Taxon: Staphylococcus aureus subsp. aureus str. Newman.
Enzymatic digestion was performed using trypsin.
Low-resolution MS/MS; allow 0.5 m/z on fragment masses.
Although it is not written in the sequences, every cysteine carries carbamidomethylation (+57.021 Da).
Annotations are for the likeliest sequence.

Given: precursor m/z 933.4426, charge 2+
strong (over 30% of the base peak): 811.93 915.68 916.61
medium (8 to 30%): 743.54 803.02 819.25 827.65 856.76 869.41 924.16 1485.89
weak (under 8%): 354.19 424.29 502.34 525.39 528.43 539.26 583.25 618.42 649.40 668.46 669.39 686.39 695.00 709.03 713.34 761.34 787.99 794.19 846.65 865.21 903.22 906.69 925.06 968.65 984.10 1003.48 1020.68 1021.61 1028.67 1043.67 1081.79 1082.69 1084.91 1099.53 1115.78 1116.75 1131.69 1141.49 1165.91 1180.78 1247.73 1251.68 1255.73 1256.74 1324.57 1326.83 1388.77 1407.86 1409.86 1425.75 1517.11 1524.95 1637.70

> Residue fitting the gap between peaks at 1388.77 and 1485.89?
That is a gap of 97.12, so it matches proline (P) (residue mass 97.05).

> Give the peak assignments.
424.29 is y4; 525.39 is y5; 1043.67 is y9; 1180.78 is y10; 1251.68 is y11; 1388.77 is y12; 695.00 is y12(2+); 1485.89 is y13; 743.54 is y13(2+); 811.93 is y14(2+); 869.41 is y15(2+); 686.39 is b6; 1099.53 is b9; 856.76 is b15(2+); 803.02 is y14-H2O(2+); 668.46 is b6-H2O; 669.39 is b6-NH3; 968.65 is b8-H2O; 1081.79 is b9-H2O; 1082.69 is b9-NH3; 1324.57 is b11-NH3; 1425.75 is b12-NH3; 1637.70 is b14-NH3; 819.25 is b14-H2O(2+); 924.16 is prec-H2O(2+)

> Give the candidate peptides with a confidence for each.
QDHPHAHYINQTPDGK(+8.01) (very high, 99%)

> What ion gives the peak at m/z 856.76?
m/z 856.76 corresponds to b15(2+), i.e. the first 15 residues (QDHPHAHYINQTPDG), charge 2+.